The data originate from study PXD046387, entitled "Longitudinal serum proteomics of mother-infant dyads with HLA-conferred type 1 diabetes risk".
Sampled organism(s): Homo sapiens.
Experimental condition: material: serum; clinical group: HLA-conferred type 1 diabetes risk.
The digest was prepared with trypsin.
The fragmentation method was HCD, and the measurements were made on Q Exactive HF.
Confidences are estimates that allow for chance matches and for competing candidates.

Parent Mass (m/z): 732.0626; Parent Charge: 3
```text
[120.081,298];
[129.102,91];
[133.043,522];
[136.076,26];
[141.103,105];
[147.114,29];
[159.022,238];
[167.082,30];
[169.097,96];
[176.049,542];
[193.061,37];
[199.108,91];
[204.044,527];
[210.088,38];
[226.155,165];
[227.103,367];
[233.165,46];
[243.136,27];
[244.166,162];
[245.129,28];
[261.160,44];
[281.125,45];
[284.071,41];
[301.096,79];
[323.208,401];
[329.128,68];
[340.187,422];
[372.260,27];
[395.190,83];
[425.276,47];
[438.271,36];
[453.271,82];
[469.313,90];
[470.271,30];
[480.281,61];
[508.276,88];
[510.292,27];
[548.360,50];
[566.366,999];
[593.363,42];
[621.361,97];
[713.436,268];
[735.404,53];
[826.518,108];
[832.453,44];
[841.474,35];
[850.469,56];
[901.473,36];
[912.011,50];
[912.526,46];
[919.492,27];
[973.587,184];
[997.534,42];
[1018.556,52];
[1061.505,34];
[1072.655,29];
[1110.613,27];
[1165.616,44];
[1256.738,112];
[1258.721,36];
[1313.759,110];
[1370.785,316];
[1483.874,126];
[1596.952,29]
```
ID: (carb)-C(cam)PAPELLGGPSVFLFPPKPK
Match probability: 90%
Modified residues: carbamylation on the N-terminus and carbamidomethylation on C1
Calculated monoisotopic mass: 2193.1656 Da
Order taken from the database: A3-E5, P10-S11
Peak assignments:
mz,ion
120.081,immonium F
129.102,y1-H2O
133.043,immonium C(cam)
141.103,internal PA-CO
147.114,y1
169.097,internal PA
176.049,a1
199.108,internal PE-CO
204.044,b1
226.155,y2-H2O
227.103,internal PE
233.165,internal FL-CO
243.136,internal EL
244.166,y2
245.129,internal FP
261.160,internal FL
301.096,b2
323.208,internal PPK
340.187,internal PEL
372.260,y3
395.190,internal PAPE
453.271,internal PELL
469.313,y4
508.276,internal PAPEL
510.292,internal PELLG
566.366,y5
621.361,internal PAPELL
713.436,y6
826.518,y7
973.587,y8
1072.655,y9
1256.738,y11
1313.759,y12
1370.785,y13
1483.874,y14
1596.952,y15